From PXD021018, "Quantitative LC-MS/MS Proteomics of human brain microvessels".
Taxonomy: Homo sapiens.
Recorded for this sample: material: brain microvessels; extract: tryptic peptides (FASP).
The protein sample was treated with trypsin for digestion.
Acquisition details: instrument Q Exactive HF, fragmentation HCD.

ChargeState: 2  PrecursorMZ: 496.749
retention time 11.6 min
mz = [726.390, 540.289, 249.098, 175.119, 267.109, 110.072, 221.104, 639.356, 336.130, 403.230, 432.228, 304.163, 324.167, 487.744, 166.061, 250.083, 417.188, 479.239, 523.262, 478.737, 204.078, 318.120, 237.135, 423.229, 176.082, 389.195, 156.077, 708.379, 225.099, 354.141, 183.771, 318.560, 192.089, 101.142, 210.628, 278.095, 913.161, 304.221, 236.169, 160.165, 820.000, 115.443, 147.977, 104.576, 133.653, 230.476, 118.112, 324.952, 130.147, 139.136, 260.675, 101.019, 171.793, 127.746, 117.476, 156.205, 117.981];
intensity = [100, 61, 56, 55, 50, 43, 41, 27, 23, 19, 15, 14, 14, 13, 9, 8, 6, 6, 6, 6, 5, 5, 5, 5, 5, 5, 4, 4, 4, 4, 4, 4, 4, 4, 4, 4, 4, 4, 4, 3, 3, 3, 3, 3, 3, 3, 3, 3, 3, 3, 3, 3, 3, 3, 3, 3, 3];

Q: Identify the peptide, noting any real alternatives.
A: EHSVHVER (prob. 0.99)

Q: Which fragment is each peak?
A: 110.072 imm(H) | 175.119 y1 | 225.099 HS internal | 237.135 VH internal | 249.098 b2-H2O | 267.109 b2 | 304.163 y2 | 324.167 HSV internal | 336.130 b3-H2O | 354.141 b3 | 403.230 y3 | 432.228 y7²⁺ | 487.744 precursor-H2O²⁺ | 523.262 y4-NH3 | 540.289 y4 | 639.356 y5 | 708.379 y6-H2O | 726.390 y6

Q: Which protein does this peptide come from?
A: Laminin subunit alpha-2 (LAMA2, P24043), residues 2623 to 2630.

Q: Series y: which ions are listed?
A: y1, y2, y3, y4, y5, y6 and y7.